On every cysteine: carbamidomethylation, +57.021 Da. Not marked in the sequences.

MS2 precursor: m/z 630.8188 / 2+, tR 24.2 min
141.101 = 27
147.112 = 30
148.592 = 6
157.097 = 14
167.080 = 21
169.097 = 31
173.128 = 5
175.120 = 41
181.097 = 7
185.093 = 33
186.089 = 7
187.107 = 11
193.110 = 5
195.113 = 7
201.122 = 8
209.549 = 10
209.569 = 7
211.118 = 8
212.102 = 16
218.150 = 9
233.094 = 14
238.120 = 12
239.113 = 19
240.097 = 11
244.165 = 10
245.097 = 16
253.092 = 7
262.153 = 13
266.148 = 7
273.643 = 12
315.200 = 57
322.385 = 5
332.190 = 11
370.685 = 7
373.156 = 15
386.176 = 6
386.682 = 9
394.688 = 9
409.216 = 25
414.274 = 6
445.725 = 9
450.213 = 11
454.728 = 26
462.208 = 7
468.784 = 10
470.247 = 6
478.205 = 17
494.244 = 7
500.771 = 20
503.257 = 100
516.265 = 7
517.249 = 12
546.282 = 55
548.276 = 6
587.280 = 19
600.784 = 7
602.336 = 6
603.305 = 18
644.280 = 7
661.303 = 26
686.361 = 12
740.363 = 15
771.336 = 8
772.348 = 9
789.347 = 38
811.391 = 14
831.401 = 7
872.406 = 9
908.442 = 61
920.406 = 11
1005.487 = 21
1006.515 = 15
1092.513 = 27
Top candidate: APSPPAHSGFHR (secure, 99%)
PTMs: none; Elemental formula: C56H81N19O15; Explained intensity: 36%; Backbone bonds with an ion: 8 of 11; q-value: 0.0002; Source protein: Phosphatidylethanolamine-binding protein 4 (PEBP4, Q96S96); Taxon: Homo sapiens; Measured neutral mass: 1259.623 Da; Cleavage: one end was not made by the enzyme; Order not fixed by the main ion series: A1-P2, G9-H11
Ions assigned: 141.101 = a2 | 169.097 = b2 | 175.120 = y1 | 238.120 = b3-H2O | 266.148 = int PPA | 370.685 = y6²⁺ | 445.725 = y8-H2O²⁺ | 454.728 = y8²⁺ | 494.244 = y9-H2O²⁺ | 503.257 = y9²⁺ | 516.265 = y4 | 603.305 = y5 | 740.363 = y6 | 811.391 = y7 | 908.442 = y8 | 1005.487 = y9 | 1092.513 = y10

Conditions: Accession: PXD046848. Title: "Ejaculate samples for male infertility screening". The sample derives from Homo sapiens. Experimental condition: material: seminal plasma; clinical group: healthy normozoospermic fertile. Enzyme used for proteolysis: trypsin. Data acquired on Q Exactive HF.